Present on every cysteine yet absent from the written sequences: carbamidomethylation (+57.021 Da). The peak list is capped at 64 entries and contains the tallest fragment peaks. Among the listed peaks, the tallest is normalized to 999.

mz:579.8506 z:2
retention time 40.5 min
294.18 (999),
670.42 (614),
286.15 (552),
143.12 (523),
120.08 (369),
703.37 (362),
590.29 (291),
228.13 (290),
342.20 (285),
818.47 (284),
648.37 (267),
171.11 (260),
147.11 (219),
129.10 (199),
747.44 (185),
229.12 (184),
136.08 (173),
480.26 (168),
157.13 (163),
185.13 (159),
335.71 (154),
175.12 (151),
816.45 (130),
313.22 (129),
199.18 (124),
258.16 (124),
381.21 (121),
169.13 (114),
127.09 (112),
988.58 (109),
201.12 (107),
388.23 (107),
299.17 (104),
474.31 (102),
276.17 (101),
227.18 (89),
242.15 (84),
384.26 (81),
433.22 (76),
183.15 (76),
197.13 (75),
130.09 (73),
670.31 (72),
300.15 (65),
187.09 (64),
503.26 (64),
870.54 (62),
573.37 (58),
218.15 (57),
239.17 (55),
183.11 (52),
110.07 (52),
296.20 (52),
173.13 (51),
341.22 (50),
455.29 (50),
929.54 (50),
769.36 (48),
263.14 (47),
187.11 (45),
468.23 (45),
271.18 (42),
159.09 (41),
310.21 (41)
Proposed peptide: GIGLAVGPIYAK 99%
Modifications: none | Matched intensity: 31% | Bonds covered: 8 of 11 | Order taken from the database: G1-I2, G7-I9
Fragment assignments: 129.10 [y1-H2O]; 130.09 [y1-NH3]; 136.08 [Y immonium]; 143.12 [a2]; 147.11 [y1]; 171.11 [b2]; 201.12 [y2-NH3]; 218.15 [y2]; 228.13 [b3]; 242.15 [int(GLA)]; 313.22 [a4]; 341.22 [b4]; 381.21 [y3]; 648.37 [y6]; 747.44 [y7]; 818.47 [y8]; 988.58 [y10]

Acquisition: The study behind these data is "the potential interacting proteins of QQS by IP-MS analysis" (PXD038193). The sample was taken from Arabidopsis thaliana. Sample details: material: anthers; time: flower stage 12-15; genotype: QQS overexpression (35S:QQS-Flag); extract: anti-FLAG immunoprecipitation. Proteolysis: trypsin. Instrument: LTQ, HCD.